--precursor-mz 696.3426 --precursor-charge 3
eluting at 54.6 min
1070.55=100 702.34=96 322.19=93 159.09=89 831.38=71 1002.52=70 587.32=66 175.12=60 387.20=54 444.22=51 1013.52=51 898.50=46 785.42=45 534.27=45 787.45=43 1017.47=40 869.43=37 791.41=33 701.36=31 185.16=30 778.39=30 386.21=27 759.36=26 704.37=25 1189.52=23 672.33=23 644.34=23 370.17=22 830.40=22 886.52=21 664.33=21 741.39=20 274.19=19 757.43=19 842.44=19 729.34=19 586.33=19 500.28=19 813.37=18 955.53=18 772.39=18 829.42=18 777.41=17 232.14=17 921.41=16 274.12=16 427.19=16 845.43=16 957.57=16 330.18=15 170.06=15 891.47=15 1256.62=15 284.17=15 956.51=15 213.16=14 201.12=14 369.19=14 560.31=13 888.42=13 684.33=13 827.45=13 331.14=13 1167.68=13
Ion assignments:
175.12: y1
387.20: y3
500.28: y4
587.32: y5
702.34: y6
831.38: y7
1017.47: y8
1189.52: y9
672.33: b6
785.42: b7
898.50: b8
1070.55: b9
1256.62: b10
369.19: y3-H2O
370.17: y3-NH3
684.33: y6-H2O
813.37: y7-H2O
644.34: a6
201.12: int(SL)
159.09: immonium W
Top hit: GELRDTILD(cam)WEDSLPDR [strong]
Formula: C89H139N25O33
Calculated monoisotopic mass: 2085.9967 Da
Precursor error: +4.4 ppm
Backbone bonds with an ion: 10 of 16
Organism: Homo sapiens
Precursor neutral mass: 2086.006 Da
Order taken from the database: G1-T6, P15-D16

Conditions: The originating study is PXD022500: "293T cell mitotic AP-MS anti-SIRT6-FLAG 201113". Origin (species): Homo sapiens. Paclitaxel-arrested 293T cells lysed, anti-FLAG immunoprecipitation, SDS-PAGE, in-gel tryptic digestion; nano-LC C18 120 min gradient, Q Exactive HF-X DDA, ion trap CID MS/MS; Sequest HT/Proteome Discoverer and SAINT scoring. The sample: strain: HEK293T; material: cells; treatment: paclitaxel (mitotic arrest); time: mitosis; medium: DMEM with 10% fetal bovine serum; extract: anti-FLAG immunoprecipitation, in-gel digest. Peptides were produced with trypsin as the protease. Which fragmentation method? HCD.